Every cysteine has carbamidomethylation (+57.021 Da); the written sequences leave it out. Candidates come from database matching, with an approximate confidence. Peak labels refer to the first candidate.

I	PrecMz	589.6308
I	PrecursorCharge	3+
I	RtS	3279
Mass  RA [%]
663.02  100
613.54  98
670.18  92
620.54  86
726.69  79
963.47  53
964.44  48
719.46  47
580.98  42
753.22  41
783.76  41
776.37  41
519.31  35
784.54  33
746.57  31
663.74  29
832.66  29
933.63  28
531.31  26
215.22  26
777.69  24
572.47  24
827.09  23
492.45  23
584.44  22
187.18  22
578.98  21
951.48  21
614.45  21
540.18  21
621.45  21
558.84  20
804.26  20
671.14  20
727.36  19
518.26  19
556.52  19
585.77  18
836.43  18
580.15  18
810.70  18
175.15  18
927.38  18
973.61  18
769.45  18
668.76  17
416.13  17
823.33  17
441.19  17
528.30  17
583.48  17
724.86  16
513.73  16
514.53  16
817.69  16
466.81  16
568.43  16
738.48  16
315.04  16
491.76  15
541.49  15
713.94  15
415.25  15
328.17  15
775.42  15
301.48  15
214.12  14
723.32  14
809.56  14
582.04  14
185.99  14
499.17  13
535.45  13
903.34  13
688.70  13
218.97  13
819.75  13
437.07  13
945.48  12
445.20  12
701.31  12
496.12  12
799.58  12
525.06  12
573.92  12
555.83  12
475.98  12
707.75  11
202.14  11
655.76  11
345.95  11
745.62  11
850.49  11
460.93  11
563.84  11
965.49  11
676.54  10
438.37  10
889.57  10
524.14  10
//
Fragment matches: y12^2 at 613.54, b7 at 783.76
Suggested sequence: LSQRGQLLSEEGHGAGQ (0.50)
Observed mass: 1765.871 Da

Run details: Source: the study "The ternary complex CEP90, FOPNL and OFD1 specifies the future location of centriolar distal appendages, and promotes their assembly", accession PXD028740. The sample was sourced from Homo sapiens. Sample conditions: strain: HEK293 Flp-In T-REx; material: centrosome-nucleus complexes; extract: streptavidin pull-down (BioID). Digestion protease: trypsin. These are CID spectra acquired on Orbitrap Fusion. MS2 resolution: low (0.5 m/z tolerance).